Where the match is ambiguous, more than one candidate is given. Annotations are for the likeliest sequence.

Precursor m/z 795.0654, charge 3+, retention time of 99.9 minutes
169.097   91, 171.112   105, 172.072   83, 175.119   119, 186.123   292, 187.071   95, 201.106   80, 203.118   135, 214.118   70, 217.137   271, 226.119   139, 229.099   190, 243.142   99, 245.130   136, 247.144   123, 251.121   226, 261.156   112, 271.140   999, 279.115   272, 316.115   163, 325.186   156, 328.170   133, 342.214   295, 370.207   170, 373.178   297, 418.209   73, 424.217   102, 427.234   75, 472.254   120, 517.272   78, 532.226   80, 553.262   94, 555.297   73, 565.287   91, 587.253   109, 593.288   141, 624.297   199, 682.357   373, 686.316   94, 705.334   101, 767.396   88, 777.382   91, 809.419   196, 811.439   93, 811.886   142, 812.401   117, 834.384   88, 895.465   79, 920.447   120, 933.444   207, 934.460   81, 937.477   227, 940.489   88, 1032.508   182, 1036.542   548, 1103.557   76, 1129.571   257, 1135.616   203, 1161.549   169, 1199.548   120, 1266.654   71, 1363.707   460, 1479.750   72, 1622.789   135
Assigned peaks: y2 261.16; y3 424.22; y4 553.26; y5 624.30; y6 809.42; y7 937.48; y8 1036.54; y9 1135.62; y10 1266.65; y11 1363.71; y11^2 682.36; y14 1622.79; y14^2 811.89; b3 271.14; b4 370.21; b5 517.27; y7-NH3 920.45; a3 243.14; a4 342.21; int(IG) 171.11; int(GN) 172.07; int(NV-CO) 186.12; int(PM-CO) 201.11; int(NV) 214.12; int(MI-CO) 217.14; int(PM) 229.10; int(MI) 245.13; int(VF) 247.14; int(FM-CO) 251.12; int(FM) 279.12; int(PMV) 328.17; int(GNVF) 418.21; int(PMVV) 427.23; int(PMVVQ) 555.30
Peptide: VGNVFMIGSDPMVVQK[+57.0215]AEYNK - 0.90
Monoisotopic mass: 2382.1712 Da | Mass error: +1.3 ppm | Intensity explained: 65% | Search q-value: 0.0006 | Protein match: Elongation factor P (efp, Q1LKN7) | Position in protein: 9-29 | Precursor neutral mass: 2382.174 Da

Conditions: Sample origin: Cupriavidus metallidurans CH34. Conditions of this sample: medium: Tris-buffered mineral salt medium with sodium gluconate. Proteins were subjected to digestion with trypsin. Fragment spectra were generated by HCD and measured on Orbitrap Exploris 480.